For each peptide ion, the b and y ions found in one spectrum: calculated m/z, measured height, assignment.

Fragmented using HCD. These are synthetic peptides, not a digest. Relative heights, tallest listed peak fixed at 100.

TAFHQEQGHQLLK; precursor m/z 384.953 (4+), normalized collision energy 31
147.11 100 y1
187.14 2 y3 2+
229.11 2 b4 2+
251.17 1 y4 2+
260.20 20 y2
275.16 1 y7 3+
293.14 2 b5 2+
319.70 11 y5 2+
346.16 5 b9 3+
348.21 6 y6 2+
373.28 5 y3
388.84 2 b10 3+
406.55 62 y10 3+
412.24 3 y7 2+
421.69 1 b7 2+
450.20 1 b8 2+
455.57 64 y11 3+
457.22 3 b4
476.76 5 y8 2+
479.25 45 y12 3+
501.34 16 y4
518.73 5 b9 2+
540.79 14 y9 2+
582.76 3 b10 2+
585.28 3 b5
609.32 27 y10 2+
638.40 5 y5
682.86 2 y11 2+
695.42 10 y6
714.32 1 b6
823.48 4 y7
842.38 1 b7
899.40 1 b8
952.52 2 y8
1080.58 1 y9

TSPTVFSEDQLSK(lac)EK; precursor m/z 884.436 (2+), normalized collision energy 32
147.11 26 y1
189.09 17 b2
276.16 4 y2
286.14 4 b3
387.19 7 b4
476.27 20 y3
486.26 6 b5
563.30 24 y4
633.32 5 b6
676.39 12 y5
691.35 11 y11 2+
790.40 50 y13 2+
804.45 19 y6
919.47 7 y7
1135.55 74 y9
1205.57 1 b11
1282.62 100 y10
1381.68 4 y11
1482.73 12 y12
1492.72 2 b13

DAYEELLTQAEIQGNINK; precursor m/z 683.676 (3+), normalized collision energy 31
131.08 29 y2 2+
147.11 100 y1
187.07 44 b2
261.16 34 y2
350.13 20 b3
374.24 9 y3
393.73 9 y7 2+
479.18 19 b4
493.77 12 y9 2+
545.30 53 y5
557.80 4 y10 2+
608.22 8 b5
673.36 17 y6
721.30 22 b6
786.45 64 y7
834.39 6 b7
850.45 12 y15 2+
915.49 21 y8
986.53 42 y9
1114.59 4 y10

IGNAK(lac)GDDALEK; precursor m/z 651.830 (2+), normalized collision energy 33
147.11 16 y1
171.11 11 b2
276.16 13 y2
285.16 25 b3
356.19 14 b4
389.24 9 y3
460.28 15 y4
474.24 7 y8 2+
509.76 7 y9 2+
556.31 4 b5
566.78 2 y10 2+
575.30 13 y5
690.33 6 y6
747.35 100 y7
843.38 2 b8
914.42 3 b9
947.47 47 y8
1018.51 29 y9
1132.55 7 y10
1189.57 31 y11

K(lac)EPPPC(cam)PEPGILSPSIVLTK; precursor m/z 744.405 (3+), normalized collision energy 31
147.11 21 y1
248.16 15 y2
262.64 1 b4 2+
330.17 43 b2
361.24 16 y3
379.24 15 y7 2+
422.76 9 y8 2+
427.22 20 b3
460.31 16 y4
524.27 65 b4
581.27 9 b10 2+
612.88 83 y12 2+
621.32 19 b5
660.43 27 y6
725.93 3 y14 2+
737.87 9 b13 2+
757.48 77 y7
781.35 7 b6
829.91 33 b15 2+
844.51 76 y8
903.00 4 y17 2+
957.60 58 y9
1043.05 3 b19 2+
1070.68 15 y10
1104.50 9 b9
1127.70 25 y11
1224.76 100 y12
1474.72 2 b13